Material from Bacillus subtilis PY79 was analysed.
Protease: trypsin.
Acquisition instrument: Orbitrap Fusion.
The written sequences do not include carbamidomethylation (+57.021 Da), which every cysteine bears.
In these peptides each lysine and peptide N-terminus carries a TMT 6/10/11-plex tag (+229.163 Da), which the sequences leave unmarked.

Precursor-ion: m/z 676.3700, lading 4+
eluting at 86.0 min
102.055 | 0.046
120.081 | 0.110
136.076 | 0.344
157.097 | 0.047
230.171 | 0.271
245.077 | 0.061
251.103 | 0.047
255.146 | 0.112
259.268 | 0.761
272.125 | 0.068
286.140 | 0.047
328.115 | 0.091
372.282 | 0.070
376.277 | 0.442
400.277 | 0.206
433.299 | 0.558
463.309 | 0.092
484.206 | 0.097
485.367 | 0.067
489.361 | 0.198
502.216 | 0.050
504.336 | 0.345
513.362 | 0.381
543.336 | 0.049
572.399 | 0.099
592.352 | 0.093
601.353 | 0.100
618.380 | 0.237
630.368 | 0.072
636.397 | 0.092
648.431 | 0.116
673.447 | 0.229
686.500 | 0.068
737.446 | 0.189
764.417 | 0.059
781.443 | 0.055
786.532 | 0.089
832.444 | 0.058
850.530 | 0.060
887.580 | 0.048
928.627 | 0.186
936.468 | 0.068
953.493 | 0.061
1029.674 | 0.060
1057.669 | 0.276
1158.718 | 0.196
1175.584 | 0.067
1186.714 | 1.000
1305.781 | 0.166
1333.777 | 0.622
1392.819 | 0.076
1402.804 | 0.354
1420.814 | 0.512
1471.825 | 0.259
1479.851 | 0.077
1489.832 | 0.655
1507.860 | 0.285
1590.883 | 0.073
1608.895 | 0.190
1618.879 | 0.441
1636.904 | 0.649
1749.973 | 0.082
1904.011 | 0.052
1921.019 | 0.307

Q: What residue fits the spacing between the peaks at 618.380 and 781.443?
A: Here the gap is 163.063, a match for tyrosine (Y) with its residue mass of 163.063.

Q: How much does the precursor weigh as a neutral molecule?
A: 2701.451 Da, the result of (m/z minus 1.00728) times 4.

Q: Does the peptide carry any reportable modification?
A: None to report.

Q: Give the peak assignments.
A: {"102.055": "Imm-E", "120.081": "Imm-F", "136.076": "Imm-Y", "230.171": "cleaved tag", "286.140": "int. LGD", "376.277": "y1+", "433.299": "y2+", "504.336": "y3+", "601.353": "y4-NH3+", "618.380": "y4+", "686.500": "b2+", "764.417": "y5-NH3+", "781.443": "y5+", "928.627": "b4+", "936.468": "y7-NH3+", "953.493": "y7+", "1029.674": "a5+", "1057.669": "b5+", "1158.718": "a6+", "1186.714": "b6+", "1305.781": "a7+", "1333.777": "b7+", "1392.819": "a8+", "1402.804": "b8-H2O+", "1420.814": "b8+", "1489.832": "b9-H2O+", "1608.895": "a10+", "1618.879": "b10-H2O+", "1636.904": "b10+", "1749.973": "b11+", "1904.011": "b13-H2O+"}

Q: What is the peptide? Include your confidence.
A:
* KVLEEEFSSELGDYNAGK (almost certain)

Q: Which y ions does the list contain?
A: y1, y2, y3, y4, y5 and y7.

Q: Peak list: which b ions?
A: b2, b4, b5, b6, b7, b8, b10 and b11.

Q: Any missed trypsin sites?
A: Yes: after K1 (1 in all).